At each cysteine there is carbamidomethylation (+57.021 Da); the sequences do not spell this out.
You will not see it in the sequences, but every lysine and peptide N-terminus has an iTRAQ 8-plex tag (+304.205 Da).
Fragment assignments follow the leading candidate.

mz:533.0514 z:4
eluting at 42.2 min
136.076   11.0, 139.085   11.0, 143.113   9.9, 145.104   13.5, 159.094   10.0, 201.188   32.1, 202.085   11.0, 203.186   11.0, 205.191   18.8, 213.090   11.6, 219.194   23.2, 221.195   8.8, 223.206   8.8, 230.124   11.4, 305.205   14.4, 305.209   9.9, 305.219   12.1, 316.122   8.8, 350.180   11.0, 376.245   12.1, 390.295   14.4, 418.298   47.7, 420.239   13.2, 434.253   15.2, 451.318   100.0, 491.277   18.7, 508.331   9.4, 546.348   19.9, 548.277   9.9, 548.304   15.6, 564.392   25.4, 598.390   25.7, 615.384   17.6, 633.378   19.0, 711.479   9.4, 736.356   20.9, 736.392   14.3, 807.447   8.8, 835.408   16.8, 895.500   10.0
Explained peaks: y1 +K at 451.32; y2 +L at 564.39; b1 +I at 418.30; b2 +Q at 546.35; b3 +S at 633.38; b5 +FD at 895.50; b3-H2O at 615.38; a1 at 390.30; intact tag at 305.21
Call: IQSFDAETQQLLK
Conf.: very strong
Not ruled out: none
PTMs: only the fixed ones
Chemical formula: C81[13C]14H157N23[15N]2O29
Precursor mass error: -10.5 ppm
Share of listed intensity explained: 38%
Bonds covered: 6 of 12
Source protein: MIF4G domain containing (MIF4GD, A0ABI8AJV8)
Protein positions: 13-25
Order taken from the database: F4-D5, A6-L11

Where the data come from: In terms of species, the sample is from Felis catus. Experimental condition: time: 7 days post-infection. Peptides were generated by digestion with trypsin. The mass spectrometer was TripleTOF 5600.